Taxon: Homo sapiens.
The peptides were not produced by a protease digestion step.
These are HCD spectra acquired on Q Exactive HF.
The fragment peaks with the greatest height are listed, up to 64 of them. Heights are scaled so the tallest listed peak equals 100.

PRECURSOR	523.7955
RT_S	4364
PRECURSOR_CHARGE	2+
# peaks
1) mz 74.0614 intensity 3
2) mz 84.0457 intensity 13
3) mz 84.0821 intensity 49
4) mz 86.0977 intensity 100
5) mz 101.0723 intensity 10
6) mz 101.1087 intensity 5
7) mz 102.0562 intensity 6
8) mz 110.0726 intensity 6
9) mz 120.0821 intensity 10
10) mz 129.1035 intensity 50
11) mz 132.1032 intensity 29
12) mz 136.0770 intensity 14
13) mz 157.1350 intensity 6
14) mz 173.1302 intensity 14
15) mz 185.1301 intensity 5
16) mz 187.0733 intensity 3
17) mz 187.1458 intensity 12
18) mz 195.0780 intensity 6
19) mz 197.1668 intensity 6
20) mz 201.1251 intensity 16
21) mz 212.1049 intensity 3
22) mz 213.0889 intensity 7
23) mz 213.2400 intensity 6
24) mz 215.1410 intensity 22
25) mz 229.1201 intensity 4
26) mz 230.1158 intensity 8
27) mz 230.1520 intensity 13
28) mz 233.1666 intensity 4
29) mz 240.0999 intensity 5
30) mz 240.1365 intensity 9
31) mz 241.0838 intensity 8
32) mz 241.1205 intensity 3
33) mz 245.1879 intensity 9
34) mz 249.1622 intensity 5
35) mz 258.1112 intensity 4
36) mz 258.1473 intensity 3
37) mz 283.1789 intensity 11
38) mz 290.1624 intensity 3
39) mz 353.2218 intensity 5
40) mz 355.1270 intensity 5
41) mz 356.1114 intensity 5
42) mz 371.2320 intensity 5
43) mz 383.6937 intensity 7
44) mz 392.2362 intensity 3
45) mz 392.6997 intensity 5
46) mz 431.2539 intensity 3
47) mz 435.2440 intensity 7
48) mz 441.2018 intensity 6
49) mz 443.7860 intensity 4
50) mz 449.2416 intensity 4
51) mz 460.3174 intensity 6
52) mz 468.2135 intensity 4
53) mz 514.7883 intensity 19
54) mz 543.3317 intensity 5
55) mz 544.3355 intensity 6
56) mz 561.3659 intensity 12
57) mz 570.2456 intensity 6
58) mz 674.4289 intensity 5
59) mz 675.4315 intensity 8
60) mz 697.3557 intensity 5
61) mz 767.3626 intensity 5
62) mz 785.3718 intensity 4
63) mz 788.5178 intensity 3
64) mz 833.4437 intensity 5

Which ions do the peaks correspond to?
mz,ion
74.06,imm(T)
84.05,imm(E-H2O)
84.08,imm(K-NH3)
86.10,imm(L/I)
101.07,a1
101.11,imm(K)
102.06,imm(E)
132.10,y1
173.13,SL-CO internal
187.15,IT-CO internal
201.13,SL internal
215.14,IT internal
229.12,DI internal
230.12,a2
230.15,TK internal
240.10,b2-H2O
241.08,b2-NH3
245.19,y2
258.11,b2
355.13,b3-H2O
356.11,b3-NH3
392.70,b7-H2O++
449.24,b8-H2O++
460.32,y4
468.21,b4-H2O
514.79,p-H2O++
544.34,y5-NH3
561.37,y5
570.25,b5-NH3
697.36,b6-H2O
785.37,b7-NH3

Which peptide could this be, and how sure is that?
{"QEDITKSLL": 0.99}

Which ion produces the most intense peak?
What appears at m/z 86.0977 is imm(L/I), namely the immonium ion of leucine or isoleucine.

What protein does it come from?
Inositol monophosphatase 1 (IMPA1, P29218), residues 151 to 159.